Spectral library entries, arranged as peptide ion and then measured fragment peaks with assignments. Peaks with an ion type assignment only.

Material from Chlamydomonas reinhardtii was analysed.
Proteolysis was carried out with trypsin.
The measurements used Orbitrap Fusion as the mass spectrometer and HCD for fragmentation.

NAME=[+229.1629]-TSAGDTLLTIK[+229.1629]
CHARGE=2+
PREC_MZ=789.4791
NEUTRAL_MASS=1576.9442
230.170: 83 tag ion
303.223: 10 a1
331.218: 30 b1
376.276: 100 y1
418.249: 22 b2
461.294: 7 a3
489.287: 21 b3
489.362: 33 y2
546.311: 9 b4
590.408: 50 y3
661.337: 94 b5
703.492: 32 y4
762.385: 30 b6
780.478: 67 precursor-H2O^2
847.475: 9 a7
857.467: 7 b7-H2O
875.469: 54 b7
917.631: 63 y6
988.555: 53 b8
1032.651: 8 y7
1071.599: 18 b9-H2O
1160.707: 11 y9
1184.674: 19 b10-H2O
1202.692: 16 b10
1247.744: 30 y10
Conf.: very high, 99%

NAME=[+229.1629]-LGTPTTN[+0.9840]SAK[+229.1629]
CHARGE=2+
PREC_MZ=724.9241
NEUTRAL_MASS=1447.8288
230.170: 39 tag ion
315.259: 12 a1
343.254: 23 b1
376.276: 14 y1
400.276: 15 b2
447.313: 8 y2
473.329: 17 a3
474.765: 3 y7^2
483.316: 2 b3-H2O
501.324: 51 b3
534.346: 100 y3
632.348: 3 y4-NH3
649.374: 24 y4
699.428: 7 b5
715.919: 33 precursor-H2O^2
750.422: 11 y5
772.479: 4 a6
800.474: 11 b6
851.472: 6 y6
897.486: 3 b7-H2O
915.501: 64 b7
930.518: 4 y7-H2O
948.522: 57 y7
1002.533: 5 b8
1049.569: 6 y8
1073.568: 4 b9
1088.589: 2 y9-H2O
1106.590: 22 y9
Conf.: very high, 99%

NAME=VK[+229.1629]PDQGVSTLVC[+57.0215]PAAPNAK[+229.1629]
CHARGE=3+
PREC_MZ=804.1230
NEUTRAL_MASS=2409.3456
230.170: 42 tag ion
240.134: 10 PAA internal
329.128: 9 C[+57.0215]PA internal
329.709: 9 y4^2
365.226: 7 y5^2
376.278: 19 y1
447.315: 7 y2
449.274: 7 y7^2
457.335: 25 b2
477.286: 14 b7^2
497.234: 7 PDQGV internal
561.356: 7 y3
562.312: 14 b9-H2O^2
571.325: 10 b9^2
618.865: 15 b10-H2O^2
658.409: 100 y4
669.415: 7 b4
677.399: 9 b11^2
729.454: 24 y5
797.469: 8 b5
798.436: 14 precursor-NH3^3
800.478: 9 y6
854.487: 9 b6
897.537: 71 y7
953.560: 7 b7
1040.556: 8 y8-NH3
1057.564: 38 y8
1156.638: 12 y9
1254.733: 9 b10
1353.807: 14 b11
Conf.: very high, 99%